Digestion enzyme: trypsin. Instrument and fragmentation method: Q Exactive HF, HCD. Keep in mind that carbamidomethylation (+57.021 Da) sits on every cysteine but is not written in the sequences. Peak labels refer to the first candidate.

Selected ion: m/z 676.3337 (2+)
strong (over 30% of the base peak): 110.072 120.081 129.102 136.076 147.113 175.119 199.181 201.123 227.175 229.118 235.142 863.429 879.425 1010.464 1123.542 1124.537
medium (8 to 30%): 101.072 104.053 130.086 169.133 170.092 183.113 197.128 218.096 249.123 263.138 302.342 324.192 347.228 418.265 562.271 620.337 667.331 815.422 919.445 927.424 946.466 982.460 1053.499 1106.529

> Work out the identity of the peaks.
101.072: immonium Q
104.053: immonium M
129.102: y1-H2O
130.086: y1-NH3
147.113: y1
201.123: a2
229.118: b2
324.192: b3-H2O
347.228: y3
418.265: y4
562.271: y10^2
620.337: y6
667.331: precursor-H2O^2
863.429: y8
946.466: y9-CH4SO
1010.464: y9
1106.529: y10-NH3
1123.542: y10

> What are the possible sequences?
EVLM[Oxidation]DQAMASLK
Conf.: high, 98%

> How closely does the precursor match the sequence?
The error is +0.4 ppm, given a calculated m/z of 676.3334.

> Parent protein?
Arginine deiminase (QR46_0147, A0A132P0G3), residues 90 to 101.